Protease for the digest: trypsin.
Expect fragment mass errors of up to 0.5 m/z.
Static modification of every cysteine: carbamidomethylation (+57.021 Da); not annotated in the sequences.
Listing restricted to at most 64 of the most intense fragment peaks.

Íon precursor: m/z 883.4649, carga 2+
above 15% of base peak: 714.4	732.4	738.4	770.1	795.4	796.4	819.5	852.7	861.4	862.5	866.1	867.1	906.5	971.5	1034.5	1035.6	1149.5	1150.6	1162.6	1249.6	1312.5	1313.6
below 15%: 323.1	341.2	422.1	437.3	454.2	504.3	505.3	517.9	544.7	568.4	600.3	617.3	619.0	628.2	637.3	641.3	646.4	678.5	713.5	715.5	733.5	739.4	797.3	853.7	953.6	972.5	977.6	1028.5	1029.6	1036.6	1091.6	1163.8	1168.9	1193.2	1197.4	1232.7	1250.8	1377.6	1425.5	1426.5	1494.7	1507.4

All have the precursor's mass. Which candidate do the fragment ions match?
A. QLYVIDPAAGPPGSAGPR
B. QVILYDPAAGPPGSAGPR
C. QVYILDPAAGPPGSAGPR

The peptide is QVILYDPAAGPPGSAGPR (B). b and y ions matched: 15 for A, 20 for B and 16 for C.

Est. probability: 0.99
Explained peaks: b3-H2O (323.1) | b3 (341.2) | b4-NH3 (437.3) | b4 (454.2) | y12++ (517.9) | b5-NH3 (600.3) | b5 (617.3) | y7 (641.3) | y15++ (713.5) | b6-H2O (714.4) | b6-H2O isotope (715.5) | b6 (732.4) | b6 isotope (733.5) | y8 (738.4) | y8 isotope (739.4) | y16++ (770.1) | y9 (795.4) | y9 isotope (796.4) | y17++ (819.5) | b9-H2O (953.6) | b9 (971.5) | b9 isotope (972.5) | b10 (1028.5) | b10 isotope (1029.6) | y12 (1034.5) | y12 isotope (1035.6) | y13 (1149.5) | y13 isotope (1150.6) | y14 (1312.5) | y14 isotope (1313.6) | b16 (1494.7)